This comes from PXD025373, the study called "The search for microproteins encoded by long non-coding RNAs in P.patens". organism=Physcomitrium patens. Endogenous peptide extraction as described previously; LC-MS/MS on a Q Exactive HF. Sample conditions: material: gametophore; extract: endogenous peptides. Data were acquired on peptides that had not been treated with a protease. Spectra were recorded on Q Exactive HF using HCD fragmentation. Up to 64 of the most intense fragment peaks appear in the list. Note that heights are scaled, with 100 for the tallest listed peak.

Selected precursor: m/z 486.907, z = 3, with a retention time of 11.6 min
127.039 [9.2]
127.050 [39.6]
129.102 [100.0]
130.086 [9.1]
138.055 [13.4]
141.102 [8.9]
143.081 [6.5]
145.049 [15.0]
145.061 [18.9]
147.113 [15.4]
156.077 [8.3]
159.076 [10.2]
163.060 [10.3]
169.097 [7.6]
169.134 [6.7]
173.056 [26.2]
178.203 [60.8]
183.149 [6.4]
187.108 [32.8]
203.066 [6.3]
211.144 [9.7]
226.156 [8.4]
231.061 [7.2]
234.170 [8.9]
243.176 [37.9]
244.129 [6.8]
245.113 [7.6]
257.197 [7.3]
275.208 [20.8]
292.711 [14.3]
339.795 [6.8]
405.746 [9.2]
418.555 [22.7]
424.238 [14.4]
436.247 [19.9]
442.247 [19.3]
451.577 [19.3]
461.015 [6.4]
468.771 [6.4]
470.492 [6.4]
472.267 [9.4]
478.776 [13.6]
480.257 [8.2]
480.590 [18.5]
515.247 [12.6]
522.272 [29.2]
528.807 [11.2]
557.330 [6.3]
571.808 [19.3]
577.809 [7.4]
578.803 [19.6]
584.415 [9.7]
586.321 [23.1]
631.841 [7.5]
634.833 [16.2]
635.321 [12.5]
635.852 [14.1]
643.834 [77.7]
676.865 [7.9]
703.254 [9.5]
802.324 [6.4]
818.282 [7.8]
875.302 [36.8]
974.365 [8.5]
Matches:
  GDDDNDKDVPIKK (prob. 99%)
Formula: C60H99N17O25
Theoretical neutral mass: 1457.6998 Da
Matched intensity: 43%
Cleavages seen: 7 of 12
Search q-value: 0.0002
Protein: Kri1-like C-terminal domain-containing protein (LOC112274699, A9SJA6)
Residues: 141-153
Protein's organism: Physcomitrium patens
Annotated peaks:
147.113,y1
275.208,y2
243.176,y4^2
584.415,y5
292.711,y5^2
528.807,y9^2
586.321,y10^2
643.834,y11^2
173.056,b2
875.302,b8
974.365,b9
129.102,y1-H2O
130.086,y1-NH3
257.197,y2-H2O
577.809,y10-NH3^2
634.833,y11-H2O^2
635.321,y11-NH3^2
145.061,a2